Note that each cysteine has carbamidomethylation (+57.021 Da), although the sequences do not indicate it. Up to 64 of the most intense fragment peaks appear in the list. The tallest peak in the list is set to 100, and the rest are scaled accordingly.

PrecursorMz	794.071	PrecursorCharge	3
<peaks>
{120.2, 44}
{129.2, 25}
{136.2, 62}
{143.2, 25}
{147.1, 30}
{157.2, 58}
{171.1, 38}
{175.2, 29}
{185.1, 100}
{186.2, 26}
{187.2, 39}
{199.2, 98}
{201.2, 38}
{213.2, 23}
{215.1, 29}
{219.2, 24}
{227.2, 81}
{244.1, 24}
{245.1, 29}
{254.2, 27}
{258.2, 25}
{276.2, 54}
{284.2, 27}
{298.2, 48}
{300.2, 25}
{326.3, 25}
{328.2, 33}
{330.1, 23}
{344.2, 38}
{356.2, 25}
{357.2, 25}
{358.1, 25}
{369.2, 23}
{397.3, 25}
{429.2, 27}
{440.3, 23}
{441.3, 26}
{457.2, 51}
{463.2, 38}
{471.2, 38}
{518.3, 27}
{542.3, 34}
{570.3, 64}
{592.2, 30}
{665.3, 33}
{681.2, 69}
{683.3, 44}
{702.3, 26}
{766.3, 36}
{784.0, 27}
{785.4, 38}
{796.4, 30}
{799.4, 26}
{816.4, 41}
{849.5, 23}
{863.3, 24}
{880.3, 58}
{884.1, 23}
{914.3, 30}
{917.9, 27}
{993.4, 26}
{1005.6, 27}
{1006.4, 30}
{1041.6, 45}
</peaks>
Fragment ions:
ion	m/z
y1 +R	175.2
y2 +T	276.2
y4 +LE	518.3
y5 +M(ox)	665.3
y6 +T	766.3
y7 +N	880.3
y8 +L	993.4
b2 +LL	227.2
b3 +E	356.2
b4 +D	471.2
b5 +V	570.3
b6 +I	683.3
b7 +L	796.4
y1-H2O	157.2
y2-H2O	258.2
y13-H2O^2	784.0
a2	199.2
a3	328.2
y14^2 or b15-H2O^2	849.5
immonium Y	136.2
Assignment: LLEDVILPSYDELNTM(ox)LETR (99%)
Molecular formula: C104H170N24O37S
Monoisotopic mass: 2379.1879 Da
Explained intensity: 38%
Neutral mass: 2379.191 Da

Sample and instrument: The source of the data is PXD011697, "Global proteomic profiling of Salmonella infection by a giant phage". Taxon: Salmonella phage SPN3US. The protease here was trypsin. The mass spectrometer was Orbitrap Fusion Lumos. Fragments were measured at unit resolution, so match them within 0.5 m/z.